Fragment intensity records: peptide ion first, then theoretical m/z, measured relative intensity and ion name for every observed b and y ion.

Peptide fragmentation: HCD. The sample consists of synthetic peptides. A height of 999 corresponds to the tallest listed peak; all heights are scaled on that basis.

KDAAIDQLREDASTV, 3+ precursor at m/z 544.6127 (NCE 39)
```text
* 118.09 ... 999 (y1)
* 219.13 ... 633 (y2)
* 628.32 ... 612 (b11(2+))
* 244.13 ... 376 (b2)
* 386.20 ... 311 (b4)
* 315.17 ... 258 (b3)
* 499.29 ... 183 (b5)
* 614.31 ... 172 (b6)
* 663.84 ... 140 (b12(2+))
* 707.35 ... 107 (b13(2+))
* 855.46 ... 75 (b8)
* 742.37 ... 64 (b7)
* 570.80 ... 54 (b10(2+))
* 659.34 ... 32 (y12(2+))
* 506.28 ... 21 (b9(2+))
```

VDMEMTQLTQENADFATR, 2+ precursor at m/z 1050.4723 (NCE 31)
```text
* 1152.53 ... 999 (y10)
* 1265.61 ... 500 (y11)
* 1494.72 ... 390 (y13)
* 1051.48 ... 310 (y9)
* 494.27 ... 300 (y4)
* 794.38 ... 290 (y7)
* 923.42 ... 260 (y8)
* 1393.67 ... 260 (y12)
* 475.19 ... 160 (b4)
* 680.34 ... 140 (y6)
* 609.30 ... 130 (y5)
* 1625.76 ... 120 (y14)
* 347.20 ... 110 (y3)
* 215.10 ... 100 (b2)
* 346.14 ... 90 (b3)
* 835.33 ... 90 (b7)
* 175.12 ... 70 (y1)
* 276.17 ... 70 (y2)
* 707.27 ... 70 (b6)
```

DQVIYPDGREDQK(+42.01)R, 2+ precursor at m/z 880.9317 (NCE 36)
```text
* 244.09 ... 999 (b2)
* 465.74 ... 719 (y7(2+))
* 343.16 ... 609 (b3)
* 473.28 ... 370 (y3)
* 823.42 ... 350 (y13(2+))
* 1288.58 ... 320 (b11)
* 175.12 ... 200 (y1)
* 456.25 ... 130 (b4)
* 571.78 ... 110 (y9(2+))
* 588.31 ... 100 (y4)
* 653.31 ... 70 (y10(2+))
* 717.35 ... 70 (y5)
* 930.48 ... 70 (y7)
* 709.85 ... 60 (y11(2+))
* 759.39 ... 60 (y12(2+))
* 1173.55 ... 50 (b10)
* 1142.55 ... 30 (y9)
```

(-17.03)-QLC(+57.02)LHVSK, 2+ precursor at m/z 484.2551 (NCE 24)
```text
* 385.15 ... 999 (b3)
* 470.27 ... 989 (y4)
* 234.14 ... 899 (y2)
* 372.20 ... 649 (y6(2+))
* 583.36 ... 579 (y5)
* 734.37 ... 569 (b6)
* 333.21 ... 549 (y3)
* 635.30 ... 519 (b5)
* 821.40 ... 500 (b7)
* 147.11 ... 400 (y1)
* 743.39 ... 160 (y6)
* 225.12 ... 100 (b2)
```

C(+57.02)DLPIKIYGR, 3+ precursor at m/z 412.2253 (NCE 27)
```text
* 423.76 ... 999 (y7(2+))
* 508.29 ... 829 (y4)
* 395.20 ... 779 (y3)
* 636.38 ... 480 (y5)
* 480.31 ... 370 (y8(2+))
* 276.06 ... 330 (b2)
* 389.15 ... 280 (b3)
* 175.12 ... 230 (y1)
* 537.82 ... 220 (y9(2+))
* 486.20 ... 180 (b4)
* 318.70 ... 170 (y5(2+))
* 749.47 ... 120 (y6)
* 232.14 ... 110 (y2)
* 375.24 ... 70 (y6(2+))
* 599.29 ... 70 (b5)
* 846.52 ... 70 (y7)
* 254.65 ... 40 (y4(2+))
* 502.27 ... 20 (b8(2+))
* 727.38 ... 20 (b6)
```

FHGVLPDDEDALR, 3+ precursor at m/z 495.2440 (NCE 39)
```text
* 342.16 ... 999 (b3)
* 285.13 ... 859 (b2)
* 359.24 ... 829 (y3)
* 474.27 ... 779 (y4)
* 175.12 ... 639 (y1)
* 441.22 ... 629 (b4)
* 554.31 ... 579 (b5)
* 603.31 ... 410 (y5)
* 718.34 ... 400 (y6)
* 833.36 ... 320 (y7)
* 288.20 ... 190 (y2)
* 930.42 ... 70 (y8)
* 465.71 ... 40 (y8(2+))
* 881.42 ... 30 (b8)
```

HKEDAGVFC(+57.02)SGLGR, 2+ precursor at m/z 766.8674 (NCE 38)
```text
* 1267.57 ... 999 (y12)
* 1023.50 ... 949 (y10)
* 1138.53 ... 500 (y11)
* 952.47 ... 430 (y9)
* 266.16 ... 420 (b2)
* 796.38 ... 400 (y7)
* 1395.67 ... 290 (y13)
* 175.12 ... 270 (y1)
* 649.31 ... 170 (y6)
* 489.28 ... 150 (y5)
* 402.25 ... 100 (y4)
* 510.23 ... 100 (b4)
* 698.34 ... 100 (y13(2+))
* 895.45 ... 100 (y8)
* 232.14 ... 40 (y2)
* 395.20 ... 40 (b3)
* 581.27 ... 40 (b5)
```

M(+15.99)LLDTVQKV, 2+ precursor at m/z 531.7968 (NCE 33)
```text
* 802.47 ... 999 (y7)
* 246.18 ... 919 (y2)
* 261.13 ... 739 (b2)
* 689.38 ... 739 (y6)
* 374.21 ... 500 (b3)
* 574.36 ... 310 (y5)
* 915.55 ... 190 (y8)
* 473.31 ... 180 (y4)
* 489.24 ... 150 (b4)
* 590.29 ... 140 (b5)
* 374.24 ... 110 (y3)
* 118.09 ... 100 (y1)
* 237.16 ... 60 (y4(2+))
```

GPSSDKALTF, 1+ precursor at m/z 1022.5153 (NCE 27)
```text
* 756.39 ... 999 (b8)
* 643.30 ... 729 (b7)
* 857.44 ... 589 (b9)
* 572.27 ... 380 (b6)
* 444.17 ... 250 (b5)
* 579.35 ... 150 (y5)
* 781.41 ... 60 (y7)
* 694.38 ... 50 (y6)
* 242.11 ... 40 (b3)
* 155.08 ... 30 (b2)
* 329.15 ... 30 (b4)
* 868.44 ... 20 (y8)
```

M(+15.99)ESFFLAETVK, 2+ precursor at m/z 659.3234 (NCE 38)
```text
* 277.09 ... 999 (b2)
* 547.31 ... 729 (y5)
* 147.11 ... 709 (y1)
* 660.39 ... 669 (y6)
* 347.23 ... 579 (y3)
* 807.46 ... 559 (y7)
* 476.27 ... 410 (y4)
* 246.18 ... 320 (y2)
* 1041.56 ... 320 (y9)
* 364.12 ... 300 (b3)
* 954.53 ... 240 (y8)
* 511.19 ... 40 (b4)
* 1170.60 ... 30 (y10)
```

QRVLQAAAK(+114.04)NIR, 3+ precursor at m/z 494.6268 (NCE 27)
```text
* 715.42 ... 999 (y5)
* 696.42 ... 549 (b6)
* 786.46 ... 539 (y6)
* 348.71 ... 519 (b6(2+))
* 313.19 ... 500 (b5(2+))
* 644.38 ... 490 (y4)
* 857.50 ... 400 (y7)
* 497.32 ... 370 (b4)
* 625.38 ... 370 (b5)
* 402.25 ... 340 (y3)
* 358.21 ... 300 (y5(2+))
* 393.73 ... 290 (y6(2+))
* 767.45 ... 250 (b7)
* 384.24 ... 240 (b3)
* 838.49 ... 130 (b8)
* 175.12 ... 120 (y1)
* 322.70 ... 120 (y4(2+))
* 429.25 ... 100 (y7(2+))
* 288.20 ... 70 (y2)
* 540.82 ... 40 (b9(2+))
* 654.38 ... 40 (b11(2+))
* 285.17 ... 30 (b2)
* 597.84 ... 30 (b10(2+))
* 985.55 ... 30 (y8)
* 249.16 ... 20 (b4(2+))
* 419.75 ... 20 (b8(2+))
* 493.28 ... 20 (y8(2+))
* 677.41 ... 20 (y11(2+))
```

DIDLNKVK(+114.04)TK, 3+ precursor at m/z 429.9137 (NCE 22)
```text
* 530.31 ... 999 (y8(2+))
* 229.12 ... 80 (b2)
* 472.80 ... 70 (y7(2+))
* 416.26 ... 40 (y6(2+))
* 490.30 ... 30 (y3)
* 248.16 ... 20 (y2)
* 589.37 ... 20 (y4)
* 344.15 ... 10 (b3)
* 586.85 ... 10 (y9(2+))
* 831.50 ... 10 (y6)
```